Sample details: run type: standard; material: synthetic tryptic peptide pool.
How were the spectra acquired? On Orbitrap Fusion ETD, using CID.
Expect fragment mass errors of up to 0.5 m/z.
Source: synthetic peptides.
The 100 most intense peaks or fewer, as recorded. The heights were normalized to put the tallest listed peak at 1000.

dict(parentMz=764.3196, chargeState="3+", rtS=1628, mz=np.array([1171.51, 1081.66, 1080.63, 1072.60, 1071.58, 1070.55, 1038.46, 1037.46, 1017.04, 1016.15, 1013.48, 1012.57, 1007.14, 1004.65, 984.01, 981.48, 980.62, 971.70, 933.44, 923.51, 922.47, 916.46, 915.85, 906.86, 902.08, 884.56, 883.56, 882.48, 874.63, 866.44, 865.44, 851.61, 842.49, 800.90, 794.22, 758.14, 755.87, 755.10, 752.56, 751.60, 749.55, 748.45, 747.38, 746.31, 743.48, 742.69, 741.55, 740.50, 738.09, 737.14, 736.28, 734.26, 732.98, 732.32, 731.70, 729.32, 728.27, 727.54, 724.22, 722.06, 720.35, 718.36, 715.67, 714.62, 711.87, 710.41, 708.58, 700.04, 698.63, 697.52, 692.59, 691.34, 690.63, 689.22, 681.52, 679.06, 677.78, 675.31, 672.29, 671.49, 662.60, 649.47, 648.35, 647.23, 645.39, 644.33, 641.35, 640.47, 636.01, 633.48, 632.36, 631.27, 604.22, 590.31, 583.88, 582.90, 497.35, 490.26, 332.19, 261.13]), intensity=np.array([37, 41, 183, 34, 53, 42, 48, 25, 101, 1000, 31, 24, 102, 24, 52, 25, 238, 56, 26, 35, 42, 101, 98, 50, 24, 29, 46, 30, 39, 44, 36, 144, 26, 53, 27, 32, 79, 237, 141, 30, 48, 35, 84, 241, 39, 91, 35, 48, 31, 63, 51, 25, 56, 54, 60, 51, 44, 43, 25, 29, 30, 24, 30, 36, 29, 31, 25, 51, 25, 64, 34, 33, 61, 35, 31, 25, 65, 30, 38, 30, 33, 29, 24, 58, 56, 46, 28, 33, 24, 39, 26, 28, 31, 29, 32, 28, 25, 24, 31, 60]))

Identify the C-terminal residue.
K, lysine.

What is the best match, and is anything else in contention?
MEAEETM(ox)EC(cam)LQEFPEHHK, probability 99%

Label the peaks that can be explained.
{"261.13": "b2+", "332.19": "b3+", "590.31": "b5+", "647.23": "y5+", "648.35": "y5+ isotope", "691.34": "b6+", "851.61": "y13++", "915.85": "y14++", "980.62": "y15++", "1007.14": "y16-H2O++", "1016.15": "y16++", "1080.63": "y17++"}

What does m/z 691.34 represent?
You are looking at b6+ at m/z 691.34, which corresponds to the first 6 residues (MEAEET), charge 1+.